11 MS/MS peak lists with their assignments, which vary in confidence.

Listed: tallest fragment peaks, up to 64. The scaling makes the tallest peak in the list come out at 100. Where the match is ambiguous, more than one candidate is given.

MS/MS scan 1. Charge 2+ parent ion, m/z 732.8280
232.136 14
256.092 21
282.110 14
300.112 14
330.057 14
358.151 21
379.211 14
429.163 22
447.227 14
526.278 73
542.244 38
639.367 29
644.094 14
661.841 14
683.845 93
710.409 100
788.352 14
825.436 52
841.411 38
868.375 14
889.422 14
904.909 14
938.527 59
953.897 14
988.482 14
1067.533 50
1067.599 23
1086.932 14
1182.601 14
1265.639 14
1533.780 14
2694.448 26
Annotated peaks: y2 +GR 232.136, y3 +F 379.211, y4 +F 526.278, y5 +I 639.367, y6 +A 710.409, y7 +D 825.436, y8 +L 938.527, y9 +E 1067.533, y10 +D 1182.601, y11-H2O 1265.639, b4-H3PO4 429.163, b5-H3PO4 542.244, b8-H3PO4 841.411, b9-H3PO4 988.482, prec-H3PO4++ 683.845, internal DAIF 447.227
Candidates:
* T[+79.9663]TDELDAIFFGR (toss-up)
* TT[+79.9663]DELDAIFFGR (toss-up)
Source protein: 3-mercaptopyruvate sulfurtransferase (sseA, P58388)

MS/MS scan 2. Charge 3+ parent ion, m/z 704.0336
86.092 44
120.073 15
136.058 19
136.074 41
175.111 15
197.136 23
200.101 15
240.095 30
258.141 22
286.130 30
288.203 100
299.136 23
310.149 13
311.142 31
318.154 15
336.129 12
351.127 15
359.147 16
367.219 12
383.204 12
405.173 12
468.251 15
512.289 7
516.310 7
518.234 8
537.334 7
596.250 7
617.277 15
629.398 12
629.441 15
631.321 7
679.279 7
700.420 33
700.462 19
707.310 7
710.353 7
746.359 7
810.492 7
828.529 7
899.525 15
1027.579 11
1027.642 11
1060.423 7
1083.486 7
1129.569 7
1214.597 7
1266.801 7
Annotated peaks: y2 +LR 288.203, y4 +LD 516.310, y5 +I 629.398, y6 +A 700.420, y8 +AQ 899.525, y9 +Q 1027.579, b9 1083.486, y7-H2O 810.492, a3 258.141, immonium Y 136.074
Candidates:
* DGLYYLTEQQAQAILDLR (very likely)
Source protein: DNA gyrase subunit A (gyrA, P0AES4)
Order not fixed by the main ion series: D1-Q9, A11-Q12, L15-D16, L17-R18

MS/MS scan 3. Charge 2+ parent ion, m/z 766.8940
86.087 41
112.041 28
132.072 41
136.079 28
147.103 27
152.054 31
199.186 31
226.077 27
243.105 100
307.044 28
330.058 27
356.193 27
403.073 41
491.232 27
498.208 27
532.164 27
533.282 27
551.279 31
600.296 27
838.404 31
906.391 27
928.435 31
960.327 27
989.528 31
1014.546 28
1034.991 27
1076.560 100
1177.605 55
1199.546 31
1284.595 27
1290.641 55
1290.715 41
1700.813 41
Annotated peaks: y4 533.282, y11 1290.641, b2 +NQ 243.105, b3 +L 356.193
Candidates:
* NQLTSDLLDEWAK (very likely)
Source protein: Beta-barrel assembly-enhancing protease (bepA, Q8XAD2)
Order not fixed by the main ion series: N1-Q2, T4-D9, E10-K13

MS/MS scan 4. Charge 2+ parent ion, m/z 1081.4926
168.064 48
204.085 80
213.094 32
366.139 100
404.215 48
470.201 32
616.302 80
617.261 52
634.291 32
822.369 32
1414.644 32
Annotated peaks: y4 404.215, y6 +PD 616.302, y13 1414.644, b6 634.291, b15++ 822.369, b6-NH3 617.261
Candidates:
* HGDNPLNGYSIC[+57.0215]AFPDAADK (very likely)
Source protein: Protein/nucleic acid deglycase HchA (hchA, Q8XB78)
Order not fixed by the main ion series: H1-L6, G8-F14, A17-K20

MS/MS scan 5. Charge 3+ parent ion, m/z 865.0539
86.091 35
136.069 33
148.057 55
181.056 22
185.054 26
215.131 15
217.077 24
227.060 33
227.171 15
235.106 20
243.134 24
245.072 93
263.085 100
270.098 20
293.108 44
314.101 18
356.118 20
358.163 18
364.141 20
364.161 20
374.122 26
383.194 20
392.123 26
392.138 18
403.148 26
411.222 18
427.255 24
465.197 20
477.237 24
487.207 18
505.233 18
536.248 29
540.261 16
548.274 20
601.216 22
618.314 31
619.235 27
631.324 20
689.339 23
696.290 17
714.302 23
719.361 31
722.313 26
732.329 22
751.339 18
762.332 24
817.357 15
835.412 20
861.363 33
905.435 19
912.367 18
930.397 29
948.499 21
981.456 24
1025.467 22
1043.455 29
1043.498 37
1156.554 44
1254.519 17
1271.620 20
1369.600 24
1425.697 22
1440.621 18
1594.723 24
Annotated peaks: y2 +DE 263.085, y3 +E 392.123, y6 +ALL 689.339, y8 +YE 981.456, b4 403.148, b6 +SE 619.235, b8 +LE 861.363, b11 +S[+79.9663]LL 1254.519, y3-H2O 374.122, y4-H2O 487.207, b6-H2O 601.216, b7-H2O 714.302, b10-H3PO4 1043.455, b11-H3PO4 1156.554, internal LED 358.163, internal EALL 427.255, internal TAYE 465.197, internal YEAL 477.237
Candidates:
* ASDESELES[+79.9663]LLDATAYEALLEDE (likely)

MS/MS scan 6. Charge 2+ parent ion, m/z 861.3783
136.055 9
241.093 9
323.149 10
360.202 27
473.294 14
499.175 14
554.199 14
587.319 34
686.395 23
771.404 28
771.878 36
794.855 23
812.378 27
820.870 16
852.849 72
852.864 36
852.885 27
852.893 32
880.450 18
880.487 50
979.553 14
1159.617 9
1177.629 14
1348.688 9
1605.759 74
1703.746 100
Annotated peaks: y4 360.202, y5 +L 473.294, y6 +N 587.319, y7 +V 686.395, y9 +GH 880.487, y10 +V 979.553, y12-H3PO4 1177.629, y14-H3PO4 1348.688, prec-H3PO4++ 812.378, prec-NH3++ 852.864
Candidates:
* QM[+15.9949]GNS[+79.9663]EVGHVNLGAGR (very likely)
Source protein: 2,3-bisphosphoglycerate-independent phosphoglycerate mutase (gpmI, Q8XDE9)
Order not fixed by the main ion series: Q1-E6, G8-H9, G13-R16

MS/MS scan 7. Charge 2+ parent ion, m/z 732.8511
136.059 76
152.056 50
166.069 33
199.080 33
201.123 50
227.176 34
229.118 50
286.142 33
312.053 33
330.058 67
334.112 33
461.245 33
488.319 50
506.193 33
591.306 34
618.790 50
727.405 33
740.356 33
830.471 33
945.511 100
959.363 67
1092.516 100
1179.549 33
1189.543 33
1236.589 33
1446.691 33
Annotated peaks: y7 830.471, y9 +M[+15.9949]D 1092.516, y10 +S 1179.549, y11 +G 1236.589, y11++ 618.790, b2 +DL 229.118, b3 +G 286.142, b11 1189.543, b9-H2O 959.363, a2 201.123
Candidates:
* DLGSM[+15.9949]DVNEVIEK (very likely)
Source protein: Threonine--tRNA ligase (thrS, Q8XE27)
Order not fixed by the main ion series: D1-L2, M5-D6, V7-I11, E12-K13

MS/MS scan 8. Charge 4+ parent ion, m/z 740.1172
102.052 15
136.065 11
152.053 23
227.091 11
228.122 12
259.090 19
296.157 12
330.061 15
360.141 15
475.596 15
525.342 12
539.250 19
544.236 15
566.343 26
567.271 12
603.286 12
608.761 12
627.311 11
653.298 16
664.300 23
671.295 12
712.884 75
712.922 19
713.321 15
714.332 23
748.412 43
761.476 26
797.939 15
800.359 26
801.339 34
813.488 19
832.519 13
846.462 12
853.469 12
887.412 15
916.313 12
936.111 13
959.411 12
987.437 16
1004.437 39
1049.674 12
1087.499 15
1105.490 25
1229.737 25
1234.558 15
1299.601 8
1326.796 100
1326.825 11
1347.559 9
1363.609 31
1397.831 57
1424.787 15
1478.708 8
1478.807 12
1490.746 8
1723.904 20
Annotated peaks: y6 664.300, y13 1424.787, y13++ 712.884, y13+++ 475.596, y14++ +A 748.412, y15++ +V 797.939, y16 +E 1723.904, b6 671.295, b9 +FGE 1004.437, b10 +T 1105.490, y4-NH3++ 227.091, y12-H3PO4 1229.737, y13-H3PO4 1326.796, y14-H3PO4 1397.831, y16-H3PO4++ 813.488, y16-H2O++ 853.469, b3-NH3 296.157, b5-H2O 539.250, b6-H2O 653.298, b7-H2O 800.359, b7-NH3 801.339, internal ETE 360.141
Candidates:
* QLAEDNFGETEEVAPPTLRPVPPVS[+79.9663]GK (very likely)
* QLAEDNFGETEEVAPPT[+79.9663]LRPVPPVSGK (long shot)
Source protein: PEP-dependent dihydroxyacetone kinase, phosphoryl donor subunit DhaM (dhaM, P37349)
Order not fixed by the main ion series: Q1-N6, F7-E9, P15-V21, P22-K27

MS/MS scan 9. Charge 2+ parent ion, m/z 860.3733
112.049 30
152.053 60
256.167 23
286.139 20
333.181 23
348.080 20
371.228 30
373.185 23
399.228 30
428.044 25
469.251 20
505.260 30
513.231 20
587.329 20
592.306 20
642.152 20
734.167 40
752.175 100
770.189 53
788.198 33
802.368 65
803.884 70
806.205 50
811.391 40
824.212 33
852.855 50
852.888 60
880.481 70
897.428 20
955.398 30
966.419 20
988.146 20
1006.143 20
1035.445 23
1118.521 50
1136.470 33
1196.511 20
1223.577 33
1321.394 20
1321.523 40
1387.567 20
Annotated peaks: y3 +DAK 333.181, y5 +TA 505.260, y6 +S 592.306, y9 +NEM 966.419, y12 +STS[+79.9663] 1321.523, b3 +IGD 286.139, b4 +I 399.228, b13 1387.567, y10-H3PO4 1035.445, y11-H3PO4 1136.470, prec-H3PO4++ 811.391
Candidates:
* IGDISTS[+79.9663]NEMSTADAK (likely)
* IGDIS[+79.9663]TSNEMSTADAK (long shot)
* IGDIST[+79.9663]SNEMSTADAK (long shot)
Source protein: Uncharacterized protein YahO (yahO, P75694)

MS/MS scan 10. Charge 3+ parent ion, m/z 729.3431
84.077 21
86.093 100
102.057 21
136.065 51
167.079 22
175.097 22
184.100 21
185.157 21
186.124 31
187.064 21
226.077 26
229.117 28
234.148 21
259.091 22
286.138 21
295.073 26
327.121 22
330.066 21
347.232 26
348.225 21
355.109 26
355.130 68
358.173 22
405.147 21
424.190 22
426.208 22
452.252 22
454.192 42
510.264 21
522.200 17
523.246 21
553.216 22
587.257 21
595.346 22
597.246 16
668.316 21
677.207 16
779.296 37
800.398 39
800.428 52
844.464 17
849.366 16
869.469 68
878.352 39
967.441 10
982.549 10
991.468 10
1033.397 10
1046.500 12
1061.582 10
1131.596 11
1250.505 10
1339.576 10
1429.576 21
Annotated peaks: y2 +SK 234.148, y3 +I 347.232, y8 967.441, b4 522.200, b6 +EQ 779.296, b8 +VL 991.468, y8-H3PO4 869.469, y9-H3PO4 982.549, immonium E 102.057
Candidates:
* INM[+15.9949]M[+15.9949]EQVLDIPS[+79.9663]QEVISK (very likely)
Source protein: Protein QmcA (qmcA, P0AA55)
Order not fixed by the main ion series: I1-M4, E5-Q6, V7-L8, D9-I10, P11-V15, S17-K18

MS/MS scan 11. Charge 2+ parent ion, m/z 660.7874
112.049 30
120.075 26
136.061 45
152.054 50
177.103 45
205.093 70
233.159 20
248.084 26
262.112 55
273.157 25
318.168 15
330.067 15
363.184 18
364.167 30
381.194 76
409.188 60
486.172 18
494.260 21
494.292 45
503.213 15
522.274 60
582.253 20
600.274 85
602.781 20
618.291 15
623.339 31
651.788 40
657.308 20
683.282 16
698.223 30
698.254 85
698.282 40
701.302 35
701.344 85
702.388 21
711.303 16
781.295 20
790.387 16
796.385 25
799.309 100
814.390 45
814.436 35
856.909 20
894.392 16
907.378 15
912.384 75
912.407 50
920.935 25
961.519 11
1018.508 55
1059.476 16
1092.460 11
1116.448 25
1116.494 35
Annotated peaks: y8 912.384, y10 +GF 1116.448, b2 +GF 205.093, b4 +GF 409.188, b5 +I 522.274, y3-H3PO4 273.157, y5-H3PO4 503.213, y6-H3PO4 600.274, y7-H3PO4 701.302, y8-H3PO4 814.390, a2 177.103, a4 381.194
Candidates:
* GFGFITPDDGS[+79.9663]K (very likely)
Order not fixed by the main ion series: G1-F2, G3-F4, T6-K12

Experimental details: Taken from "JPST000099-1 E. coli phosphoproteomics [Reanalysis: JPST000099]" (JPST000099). Sample source (organism): Escherichia coli. Protease for the digest: trypsin. Mass spectrometer: TripleTOF 5600.